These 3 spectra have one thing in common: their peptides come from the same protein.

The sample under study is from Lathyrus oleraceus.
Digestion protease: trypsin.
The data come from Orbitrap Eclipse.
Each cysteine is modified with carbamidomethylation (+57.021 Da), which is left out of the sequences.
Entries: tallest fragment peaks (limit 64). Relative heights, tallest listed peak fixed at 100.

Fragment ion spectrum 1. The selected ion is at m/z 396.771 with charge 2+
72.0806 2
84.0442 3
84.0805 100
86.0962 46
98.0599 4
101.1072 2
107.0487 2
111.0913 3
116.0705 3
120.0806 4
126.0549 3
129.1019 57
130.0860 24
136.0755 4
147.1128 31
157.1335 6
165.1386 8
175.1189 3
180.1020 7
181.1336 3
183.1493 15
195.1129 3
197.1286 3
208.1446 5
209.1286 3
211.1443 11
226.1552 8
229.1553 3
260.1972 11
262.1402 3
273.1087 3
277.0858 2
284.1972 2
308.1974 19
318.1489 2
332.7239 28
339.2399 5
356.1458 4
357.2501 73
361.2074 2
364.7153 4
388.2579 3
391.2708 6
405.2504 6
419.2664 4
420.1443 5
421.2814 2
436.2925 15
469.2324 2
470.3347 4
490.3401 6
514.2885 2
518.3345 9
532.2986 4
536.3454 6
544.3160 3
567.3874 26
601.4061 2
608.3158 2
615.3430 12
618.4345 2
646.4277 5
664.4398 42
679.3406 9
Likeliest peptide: KPPIPLK (99%)
Fragment annotation: 147.1128 = y1; 260.1972 = y2; 357.2501 = y3; 470.3347 = y4; 567.3874 = y5; 284.1972 = y5^2; 664.4398 = y6; 332.7239 = y6^2; 226.1552 = b2; 436.2925 = b4; 646.4277 = b6; 129.1019 = y1-H2O; 130.0860 = y1-NH3; 339.2399 = y3-H2O; 208.1446 = b2-H2O; 209.1286 = b2-NH3; 419.2664 = b4-NH3; 101.1072 = a1; 618.4345 = a6; 388.2579 = precursor-NH3^2; 183.1493 = internal PI-CO; 195.1129 = internal PP; 211.1443 = internal PI; 308.1974 = internal PPI; 405.2504 = internal PPIP; 421.2814 = internal PIPL; 518.3345 = internal PPIPL; 84.0805 = imm. K-NH3; 86.0962 = imm. L/I

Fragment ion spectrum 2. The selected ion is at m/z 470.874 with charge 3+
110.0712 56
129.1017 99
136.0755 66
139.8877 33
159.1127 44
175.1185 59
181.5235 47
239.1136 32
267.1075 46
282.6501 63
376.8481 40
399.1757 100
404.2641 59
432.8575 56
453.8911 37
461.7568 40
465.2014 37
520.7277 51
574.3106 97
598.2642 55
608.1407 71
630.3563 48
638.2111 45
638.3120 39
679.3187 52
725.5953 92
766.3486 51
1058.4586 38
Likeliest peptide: NTHEYSDCTKR (99%)
Fragment annotation: 175.1185 = y1; 404.2641 = y3; 282.6501 = y4^2; 679.3187 = y5; 766.3486 = y6; 1058.4586 = y8; 598.2642 = y9^2; 399.1757 = y9^3; 432.8575 = y10^3; 520.7277 = y8-H2O^2; 465.2014 = precursor-NH3^3; 110.0712 = imm. H; 136.0755 = imm. Y

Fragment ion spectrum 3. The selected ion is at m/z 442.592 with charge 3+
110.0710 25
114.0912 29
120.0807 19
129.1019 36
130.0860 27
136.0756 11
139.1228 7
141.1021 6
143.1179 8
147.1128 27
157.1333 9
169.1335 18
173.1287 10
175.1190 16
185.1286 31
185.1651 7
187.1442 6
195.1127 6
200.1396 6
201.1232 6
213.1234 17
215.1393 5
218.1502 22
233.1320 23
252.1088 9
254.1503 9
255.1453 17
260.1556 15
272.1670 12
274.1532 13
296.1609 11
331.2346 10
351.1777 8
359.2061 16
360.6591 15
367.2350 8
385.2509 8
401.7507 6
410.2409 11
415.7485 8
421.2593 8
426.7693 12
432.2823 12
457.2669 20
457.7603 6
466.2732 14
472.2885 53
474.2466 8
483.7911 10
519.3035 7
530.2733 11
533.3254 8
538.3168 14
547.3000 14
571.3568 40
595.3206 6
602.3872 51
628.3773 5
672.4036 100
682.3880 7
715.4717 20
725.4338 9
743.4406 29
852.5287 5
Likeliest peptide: M[Oxidation]LVNHLGLTLAK (99%)
Fragment annotation: 147.1128 = y1; 218.1502 = y2; 331.2346 = y3; 432.2823 = y4; 602.3872 = y6; 715.4717 = y7; 852.5287 = y8; 426.7693 = y8^2; 483.7911 = y9^2; 533.3254 = y10^2; 129.1019 = y1-H2O; 130.0860 = y1-NH3; 200.1396 = y2-H2O; 201.1232 = y2-NH3; 410.2409 = b4-CH4SO; 547.3000 = b5-CH4SO; 233.1320 = a2; 421.2593 = precursor-CH4SO^3; 351.1777 = internal VNH; 110.0710 = imm. H

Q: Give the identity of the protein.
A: Inactive ATP-dependent zinc metalloprotease FTSHI 5 (KIW84_063900, A0A9D4WB26, Pisum sativum).

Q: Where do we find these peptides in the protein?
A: NTHEYSDCTKR (121-131), KPPIPLK (682-688), MLVNHLGLTLAK (953-964).

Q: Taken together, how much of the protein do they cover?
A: 2% of the protein: 30 of 1222 residues.